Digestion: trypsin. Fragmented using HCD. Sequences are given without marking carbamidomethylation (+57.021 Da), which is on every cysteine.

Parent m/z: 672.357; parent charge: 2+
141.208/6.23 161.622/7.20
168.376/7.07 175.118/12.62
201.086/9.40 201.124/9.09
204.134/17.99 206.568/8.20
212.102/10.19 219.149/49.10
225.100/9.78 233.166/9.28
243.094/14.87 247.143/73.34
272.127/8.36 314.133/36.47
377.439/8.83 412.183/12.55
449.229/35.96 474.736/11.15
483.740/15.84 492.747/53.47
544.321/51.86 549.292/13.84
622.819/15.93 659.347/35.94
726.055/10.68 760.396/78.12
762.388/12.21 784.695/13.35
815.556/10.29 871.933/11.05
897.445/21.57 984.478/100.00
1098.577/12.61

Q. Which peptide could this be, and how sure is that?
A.
#1 VFISHTDQAAVR (0.99)

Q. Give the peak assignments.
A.
m/z 984.48: y_9
m/z 760.40: y_7
m/z 247.14: b_2
m/z 492.75: y_9^2+
m/z 544.32: y_5
m/z 219.15: a_2
m/z 449.23: y_8^2+
m/z 659.35: y_6
m/z 897.45: y_8
m/z 622.82: y_11^2+
m/z 483.74: y_9-H2O^2+
m/z 549.29: y_10^2+
m/z 175.12: y_1
m/z 225.10: internal SH
m/z 201.12: internal IS

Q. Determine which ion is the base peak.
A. m/z 984.478 is assigned as y_9, that is, the last 9 residues (SHTDQAAVR), charge 1+.

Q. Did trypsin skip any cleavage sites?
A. No.

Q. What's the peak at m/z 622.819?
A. The peak at m/z 622.819 is the ion y_11^2+, which here means the last 11 residues (FISHTDQAAVR), charge 2+.